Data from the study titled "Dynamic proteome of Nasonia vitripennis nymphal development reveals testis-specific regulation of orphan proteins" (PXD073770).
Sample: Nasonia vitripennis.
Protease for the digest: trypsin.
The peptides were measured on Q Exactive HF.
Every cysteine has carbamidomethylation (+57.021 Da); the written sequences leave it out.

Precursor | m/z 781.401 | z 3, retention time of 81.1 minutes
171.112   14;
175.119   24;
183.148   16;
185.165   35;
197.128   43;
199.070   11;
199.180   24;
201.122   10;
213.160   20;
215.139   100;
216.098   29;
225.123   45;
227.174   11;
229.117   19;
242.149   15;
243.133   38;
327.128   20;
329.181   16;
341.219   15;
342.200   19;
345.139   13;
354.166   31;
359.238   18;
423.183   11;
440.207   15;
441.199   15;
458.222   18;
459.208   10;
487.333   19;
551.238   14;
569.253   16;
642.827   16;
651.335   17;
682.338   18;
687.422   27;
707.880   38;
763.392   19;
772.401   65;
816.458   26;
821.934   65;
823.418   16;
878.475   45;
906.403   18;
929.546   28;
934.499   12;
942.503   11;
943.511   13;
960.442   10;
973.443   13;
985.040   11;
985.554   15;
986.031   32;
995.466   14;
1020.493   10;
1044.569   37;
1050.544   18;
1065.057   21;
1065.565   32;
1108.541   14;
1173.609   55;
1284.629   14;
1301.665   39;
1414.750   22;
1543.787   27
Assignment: ELESQLVELQEDLEAEKIAR
Match probability: 90%
Close rivals: none found
Molecular formula: C100H168N26O38
Calculated mass: 2341.2013 Da
Bond coverage: 16 of 19
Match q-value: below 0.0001
What each peak is:
171.112   14 <?>;
175.119   24 <y1>;
183.148   16 <?>;
185.165   35 <internal-LV-CO>;
197.128   43 <?>;
199.070   11 <?>;
199.180   24 <?>;
201.122   10 <internal-VE-CO>;
213.160   20 <internal-LV>;
215.139   100 <a2>;
216.098   29 <internal-SQ>;
225.123   45 <b2-H2O>;
227.174   11 <?>;
229.117   19 <internal-VE>;
242.149   15 <internal-QL>;
243.133   38 <b2>;
327.128   20 <internal-ESQ-H2O>;
329.181   16 <internal-SQL>;
341.219   15 <internal-QLV>;
342.200   19 <internal-LVE>;
345.139   13 <internal-ESQ>;
354.166   31 <b3-H2O>;
359.238   18 <y3>;
423.183   11 <?>;
440.207   15 <?>;
441.199   15 <b4-H2O>;
458.222   18 <internal-LESQ>;
459.208   10 <b4>;
487.333   19 <y4>;
551.238   14 <?>;
569.253   16 <b5-H2O>;
642.827   16 <y11-NH3++>;
651.335   17 <y11++>;
682.338   18 <b6-H2O>;
687.422   27 <y6>;
707.880   38 <y12++>;
763.392   19 <y13-H2O++>;
772.401   65 <y13++>;
816.458   26 <y7>;
821.934   65 <y14++>;
823.418   16 <?>;
878.475   45 <y15++>;
906.403   18 <?>;
929.546   28 <y8>;
934.499   12 <?>;
942.503   11 <y16++>;
943.511   13 <?>;
960.442   10 <?>;
973.443   13 <?>;
985.040   11 <?>;
985.554   15 <?>;
986.031   32 <y17++>;
995.466   14 <?>;
1020.493   10 <?>;
1044.569   37 <y9>;
1050.544   18 <y18++>;
1065.057   21 <?>;
1065.565   32 <?>;
1108.541   14 <?>;
1173.609   55 <y10>;
1284.629   14 <y11-NH3>;
1301.665   39 <y11>;
1414.750   22 <y12>;
1543.787   27 <y13>